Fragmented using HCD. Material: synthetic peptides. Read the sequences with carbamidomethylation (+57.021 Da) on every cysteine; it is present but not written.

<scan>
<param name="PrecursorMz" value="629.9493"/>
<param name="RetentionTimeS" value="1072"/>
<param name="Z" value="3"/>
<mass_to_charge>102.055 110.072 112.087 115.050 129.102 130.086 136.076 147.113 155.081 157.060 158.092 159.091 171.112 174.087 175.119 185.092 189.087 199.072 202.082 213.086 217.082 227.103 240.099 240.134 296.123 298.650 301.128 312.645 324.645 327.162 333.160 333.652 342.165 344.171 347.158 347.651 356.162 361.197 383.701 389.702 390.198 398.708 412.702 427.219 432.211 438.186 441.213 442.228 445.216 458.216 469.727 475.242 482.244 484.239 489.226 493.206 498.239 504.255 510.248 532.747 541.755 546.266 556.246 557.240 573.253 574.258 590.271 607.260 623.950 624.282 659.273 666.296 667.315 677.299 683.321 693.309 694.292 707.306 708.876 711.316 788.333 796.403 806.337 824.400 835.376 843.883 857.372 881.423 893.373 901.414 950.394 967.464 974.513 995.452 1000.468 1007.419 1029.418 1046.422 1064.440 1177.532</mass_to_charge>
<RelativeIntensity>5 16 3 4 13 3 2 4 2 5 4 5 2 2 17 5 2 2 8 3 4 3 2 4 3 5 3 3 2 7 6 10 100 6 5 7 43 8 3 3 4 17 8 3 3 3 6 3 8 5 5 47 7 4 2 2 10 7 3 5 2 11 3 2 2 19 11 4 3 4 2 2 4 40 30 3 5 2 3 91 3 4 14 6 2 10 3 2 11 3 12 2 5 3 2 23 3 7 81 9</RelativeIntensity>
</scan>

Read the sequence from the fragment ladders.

Precursor: m/z 629.9493; charge: 3+; neutral mass: 1886.826 Da.

y series, C-terminal residue first, counted from water plus a proton (19.018):
y1 175.119: +156.101 = R
y2 361.197: +186.078 = W
y3 475.242: +114.045 = N
y4 590.271: +115.029 = D
y5 677.299: +87.028 = S
y6 806.337: +129.038 = E
y7 893.373: +87.036 = S
y8 950.394: +57.021 = G
y9 1007.419: +57.025 = G
y10 1064.440: +57.021 = G
y11 1177.532: +113.092 = L/I
From the final y ion to the whole peptide (MH+): 710.30 = a stretch that the mass alone does not identify

We read the b series from the N-terminus, starting from a proton (1.007):
b2 202.082: +201.075 = a gap consistent with N + S
b4 445.216: +243.134 = a gap consistent with D + K, or R + S
b5 574.258: +129.042 = E
b6 711.316: +137.058 = H
b7 824.400: +113.084 = L/I
b8 881.423: +57.023 = G
b 995.452: +114.029 = maybe N, or G + G

Partial sequence: [gap 201.075][gap 243.134]EHLGGGSESDNWR. L stands for leucine or isoleucine, which have the same mass.

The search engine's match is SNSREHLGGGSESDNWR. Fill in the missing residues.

SN weighs 201.075, for the gap of 201.075.
SR weighs 243.133, for the gap of 243.134.
Calculated mass 1886.826 Da; observed 1886.826 Da.

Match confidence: secure, 99%
Ion assignments: b6 at 711.316, y10 at 1064.440, y3 at 475.242, b6^2 at 356.162, y5 at 677.299, a6 at 683.321, y9 at 1007.419, b5 at 574.258, y1 at 175.119, H immonium at 110.072, y6 at 806.337, y8 at 950.394, y7 at 893.373, a5 at 546.266, y4 at 590.271, y15^2 at 843.883, b10^2 at 498.239, y11 at 1177.532, y2 at 361.197, b7^2 at 412.702, b4 at 445.216, b2 at 202.082, y10-18 at 1046.422, b6-17^2 at 347.651, b8^2 at 441.213, b7 at 824.400, y2-17 at 344.171, y3-17 at 458.216, b9^2 at 469.727, b6-18^2 at 347.158, W immonium at 159.091, E immonium at 102.055, b11-18^2 at 532.747, b6-17 at 694.292, int SE at 217.082, a7 at 796.403, int GG at 115.050, precursor-17^3 at 624.282, y1-17 at 158.092, b6-18 at 693.309, b10 at 995.452, y6-18 at 788.333, int NW at 301.128, y7-18^2 at 438.186, precursor-18^3 at 623.950, b8-18^2 at 432.211, R-17 immonium at 112.087, b16^2 at 857.372, b5-18 at 556.246, int LG at 171.112, int SE-18 at 199.072, b5-17 at 557.240, a2 at 174.087, y15-17^2 at 835.376, b8 at 881.423, a10 at 967.464, int SE-28 at 189.087, b10-18^2 at 489.226, b14^2 at 707.306, b11^2 at 541.755